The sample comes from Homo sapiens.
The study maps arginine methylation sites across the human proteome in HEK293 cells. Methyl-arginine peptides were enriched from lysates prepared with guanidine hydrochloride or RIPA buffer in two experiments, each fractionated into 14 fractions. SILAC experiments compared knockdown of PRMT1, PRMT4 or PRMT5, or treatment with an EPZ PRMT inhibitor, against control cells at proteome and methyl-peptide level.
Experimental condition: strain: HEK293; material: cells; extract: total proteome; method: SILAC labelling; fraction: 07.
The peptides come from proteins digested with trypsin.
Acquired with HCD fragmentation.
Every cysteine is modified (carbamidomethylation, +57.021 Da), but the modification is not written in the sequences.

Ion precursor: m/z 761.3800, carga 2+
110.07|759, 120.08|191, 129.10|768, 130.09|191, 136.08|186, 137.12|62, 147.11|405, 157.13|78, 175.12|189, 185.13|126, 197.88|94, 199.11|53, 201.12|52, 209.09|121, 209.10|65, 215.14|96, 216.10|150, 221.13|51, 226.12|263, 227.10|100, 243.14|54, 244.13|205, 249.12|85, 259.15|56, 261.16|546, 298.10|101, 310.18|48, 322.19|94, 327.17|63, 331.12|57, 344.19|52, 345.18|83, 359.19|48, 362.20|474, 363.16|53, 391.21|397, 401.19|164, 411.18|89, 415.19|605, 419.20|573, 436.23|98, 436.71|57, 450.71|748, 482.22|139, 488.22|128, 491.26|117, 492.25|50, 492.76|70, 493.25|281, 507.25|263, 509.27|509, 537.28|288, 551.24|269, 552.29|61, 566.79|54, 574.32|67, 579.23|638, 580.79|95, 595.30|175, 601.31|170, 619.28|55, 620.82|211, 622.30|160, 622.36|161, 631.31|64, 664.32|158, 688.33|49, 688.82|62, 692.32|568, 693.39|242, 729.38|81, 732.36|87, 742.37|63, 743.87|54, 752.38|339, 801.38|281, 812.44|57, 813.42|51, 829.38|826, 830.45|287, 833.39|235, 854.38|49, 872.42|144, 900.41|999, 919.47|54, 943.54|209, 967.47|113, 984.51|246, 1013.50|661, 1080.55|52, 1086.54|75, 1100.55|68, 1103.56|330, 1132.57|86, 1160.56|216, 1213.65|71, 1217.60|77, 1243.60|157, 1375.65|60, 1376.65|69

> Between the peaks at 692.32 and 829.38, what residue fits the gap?
Subtraction gives 137.06, which matches the residue mass of histidine (H) (137.06).

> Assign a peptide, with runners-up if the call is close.
[-17.0265]-QAVHCIHAIFTNK, 90%

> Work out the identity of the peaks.
imm(H) (110.07), imm(F) (120.08), y1-H2O (129.10), y1-NH3 (130.09), y1 (147.11), AI-CO internal (157.13), AI internal (185.13), HA internal (209.10), TN internal (216.10), FT-CO internal (221.13), y2-H2O (243.14), y2-NH3 (244.13), FT internal (249.12), y2 (261.16), HC internal (298.10), IHA internal (322.19), y3-H2O (344.19), y3-NH3 (345.18), y3 (362.20), FTN internal (363.16), a4 (391.21), b4-H2O (401.19), HCI internal (411.18), b7 2+ (415.19), b4 (419.20), b8 2+ (450.71), CIHA internal (482.22), y4-H2O (491.26), y4-NH3 (492.25), b9 2+ (507.25), y4 (509.27), a5 (551.24), y9 2+ (552.29), b5 (579.23), b10 2+ (580.79), y10 2+ (620.82), b11-H2O 2+ (622.30), y5 (622.36), b11 2+ (631.31), a6 (664.32), b12 2+ (688.33), b6 (692.32), y6 (693.39), precursor-H2O 2+ (752.38), a7 (801.38), y7-H2O (812.44), y7-NH3 (813.42), b7 (829.38), y7 (830.45), a8 (872.42), b8 (900.41), y8 (943.54), b9 (1013.50), y9-NH3 (1086.54), y9 (1103.56), a10 (1132.57), b10 (1160.56), b11-H2O (1243.60), b12 (1375.65), b12 M+1 (1376.65)